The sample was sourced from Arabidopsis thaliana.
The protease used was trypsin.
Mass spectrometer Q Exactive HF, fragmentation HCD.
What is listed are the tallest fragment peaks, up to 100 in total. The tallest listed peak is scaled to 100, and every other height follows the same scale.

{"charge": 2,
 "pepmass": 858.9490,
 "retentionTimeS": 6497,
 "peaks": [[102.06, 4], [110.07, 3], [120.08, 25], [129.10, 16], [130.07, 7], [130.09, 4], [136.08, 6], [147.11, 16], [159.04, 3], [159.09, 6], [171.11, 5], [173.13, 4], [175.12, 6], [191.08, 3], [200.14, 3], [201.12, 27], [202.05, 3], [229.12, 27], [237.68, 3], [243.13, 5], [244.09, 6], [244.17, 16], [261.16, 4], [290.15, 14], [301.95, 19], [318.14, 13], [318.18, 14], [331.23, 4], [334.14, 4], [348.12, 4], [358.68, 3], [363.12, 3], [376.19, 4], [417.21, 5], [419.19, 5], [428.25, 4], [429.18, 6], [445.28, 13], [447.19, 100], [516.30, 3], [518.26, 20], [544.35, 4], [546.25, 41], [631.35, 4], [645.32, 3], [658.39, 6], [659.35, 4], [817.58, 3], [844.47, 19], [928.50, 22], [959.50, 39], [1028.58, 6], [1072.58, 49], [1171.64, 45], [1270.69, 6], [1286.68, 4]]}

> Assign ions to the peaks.
* 102.06 = E immonium
* 129.10 = y_1-H2O
* 130.09 = y_1-NH3
* 147.11 = y_1
* 159.09 = W immonium
* 201.12 = a_2
* 229.12 = b_2
* 290.15 = internal W[+31.9898]V-CO
* 318.14 = internal W[+31.9898]V
* 331.23 = y_3
* 348.12 = internal EW[+31.9898]
* 417.21 = internal W[+31.9898]VV
* 419.19 = a_3
* 428.25 = y_4-NH3
* 429.18 = b_3-H2O
* 445.28 = y_4
* 447.19 = b_3
* 518.26 = a_4
* 544.35 = y_5
* 546.25 = b_4
* 645.32 = b_5
* 658.39 = y_6
* 844.47 = y_7
* 959.50 = y_8
* 1072.58 = y_9
* 1171.64 = y_10
* 1270.69 = y_11

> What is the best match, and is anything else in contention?
VEW[+31.9898]VVLDWNVNAIK, 90%

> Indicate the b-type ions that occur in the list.
b2, b3, b4 and b5.

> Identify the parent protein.
GCN5-related N-acetyltransferase 8 (GNAT8, Q9ZV06), residues 192 to 205 (other genes whose proteins hold it: 2).